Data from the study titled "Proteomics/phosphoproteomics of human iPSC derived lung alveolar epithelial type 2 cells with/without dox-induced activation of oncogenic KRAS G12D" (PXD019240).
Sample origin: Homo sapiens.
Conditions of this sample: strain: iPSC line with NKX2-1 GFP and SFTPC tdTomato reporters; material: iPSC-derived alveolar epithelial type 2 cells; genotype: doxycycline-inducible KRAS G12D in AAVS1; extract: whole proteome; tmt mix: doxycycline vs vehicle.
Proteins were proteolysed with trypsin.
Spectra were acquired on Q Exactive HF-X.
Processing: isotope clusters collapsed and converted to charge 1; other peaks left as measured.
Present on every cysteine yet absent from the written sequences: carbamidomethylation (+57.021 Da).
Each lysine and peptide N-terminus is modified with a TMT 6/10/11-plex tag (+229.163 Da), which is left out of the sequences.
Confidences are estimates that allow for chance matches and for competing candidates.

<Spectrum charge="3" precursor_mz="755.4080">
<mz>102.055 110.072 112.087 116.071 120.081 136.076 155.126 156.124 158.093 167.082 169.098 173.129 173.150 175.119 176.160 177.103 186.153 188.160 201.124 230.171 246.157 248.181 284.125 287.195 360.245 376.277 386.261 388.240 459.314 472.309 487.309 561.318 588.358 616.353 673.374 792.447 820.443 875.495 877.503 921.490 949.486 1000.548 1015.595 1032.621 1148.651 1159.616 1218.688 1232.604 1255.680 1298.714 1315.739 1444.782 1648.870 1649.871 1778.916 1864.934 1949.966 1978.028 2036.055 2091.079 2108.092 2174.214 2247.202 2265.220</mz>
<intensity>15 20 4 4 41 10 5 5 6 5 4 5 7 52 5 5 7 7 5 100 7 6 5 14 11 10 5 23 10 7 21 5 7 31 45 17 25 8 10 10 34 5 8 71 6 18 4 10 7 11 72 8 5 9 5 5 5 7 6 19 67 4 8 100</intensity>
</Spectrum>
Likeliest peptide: GTVEGFEPADNKCLLR
Estimated confidence: secure, 99%
Mods: only the fixed ones
Precursor error: -0.7 ppm
From protein: Signal recognition particle 14 kDa protein (SRP14, P37108)
Taxon: Homo sapiens
Precursor neutral mass: 2263.202 Da
Order taken from the database: A9-D10, N11-K12, C13-L15
Peaks accounted for:
175.12	y1
561.32	y4
1032.62	y6
1218.69	y8
1315.74	y9
1444.78	y10
1648.87	y12
1978.03	y15
287.20	b1
388.24	b2
487.31	b3
616.35	b4
673.37	b5
820.44	b6
949.49	b7
1232.60	b10
158.09	y1-NH3
1015.60	y6-NH3
1298.71	y9-NH3
360.25	a2
459.31	a3
588.36	a4
792.45	a6
921.49	a7
169.10	int. PA
173.13	int. TV-CO
201.12	int. TV
284.13	int. PAD
472.31	int. NK
102.06	immonium E
112.09	immonium R-NH3
120.08	immonium F
230.17	intact tag
1649.87	y12 isotope